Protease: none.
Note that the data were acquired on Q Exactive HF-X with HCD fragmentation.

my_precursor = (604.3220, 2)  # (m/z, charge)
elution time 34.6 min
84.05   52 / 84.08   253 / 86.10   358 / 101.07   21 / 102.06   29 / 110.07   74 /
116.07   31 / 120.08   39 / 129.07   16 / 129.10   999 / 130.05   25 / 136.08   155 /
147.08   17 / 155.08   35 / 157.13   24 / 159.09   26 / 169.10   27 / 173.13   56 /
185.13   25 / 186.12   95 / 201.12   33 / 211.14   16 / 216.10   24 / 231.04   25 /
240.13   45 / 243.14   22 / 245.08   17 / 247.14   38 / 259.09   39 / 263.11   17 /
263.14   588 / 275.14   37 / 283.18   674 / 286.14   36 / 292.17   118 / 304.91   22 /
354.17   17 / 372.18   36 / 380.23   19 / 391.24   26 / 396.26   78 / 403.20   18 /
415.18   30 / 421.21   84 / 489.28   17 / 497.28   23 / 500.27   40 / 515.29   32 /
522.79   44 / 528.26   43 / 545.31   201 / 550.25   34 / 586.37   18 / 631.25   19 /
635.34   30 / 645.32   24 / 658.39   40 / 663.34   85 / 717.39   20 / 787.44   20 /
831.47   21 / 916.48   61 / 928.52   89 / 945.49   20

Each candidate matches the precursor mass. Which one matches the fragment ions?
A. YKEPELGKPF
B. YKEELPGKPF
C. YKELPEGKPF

Candidate B. The matched b and y ions number 8 for A, 11 for B and 8 for C.

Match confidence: 0.99
Peak annotations: 263.14 [y2], 391.24 [y3], 545.31 [y5], 658.39 [y6], 787.44 [y7], 916.48 [y8], 522.79 [y9++], 292.17 [b2], 421.21 [b3], 550.25 [b4], 663.34 [b5], 275.14 [b2-NH3], 403.20 [b3-H2O], 645.32 [b5-H2O], 635.34 [a5], 283.18 [internal PGK], 354.17 [internal EEL-H2O], 372.18 [internal EEL], 380.23 [internal PGKP], 396.26 [internal LPGK], 500.27 [internal KEEL], 84.05 [imm E-H2O], 84.08 [imm K-NH3], 86.10 [imm L/I], 102.06 [imm E], 120.08 [imm F], 136.08 [imm Y]